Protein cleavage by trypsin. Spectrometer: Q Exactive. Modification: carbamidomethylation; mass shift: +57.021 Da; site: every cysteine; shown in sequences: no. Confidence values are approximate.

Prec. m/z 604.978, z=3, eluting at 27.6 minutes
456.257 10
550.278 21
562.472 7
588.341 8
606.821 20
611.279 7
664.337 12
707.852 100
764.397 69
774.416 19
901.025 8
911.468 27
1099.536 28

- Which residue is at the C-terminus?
  It is arginine (R).

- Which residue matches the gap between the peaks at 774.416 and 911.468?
  Difference 137.052, in line with histidine (H) (residue mass 137.059).

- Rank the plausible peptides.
  GDIISDISTHGESTKPR
ID confidence: 99%

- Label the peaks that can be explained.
  588.34 -> y(5) | 774.42 -> y(7) | 911.47 -> y(8) | 1099.54 -> y(10) | 550.28 -> y(10)²⁺ | 606.82 -> y(11)²⁺ | 664.34 -> y(12)²⁺ | 707.85 -> y(13)²⁺ | 764.40 -> y(14)²⁺

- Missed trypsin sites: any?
  Count: 0.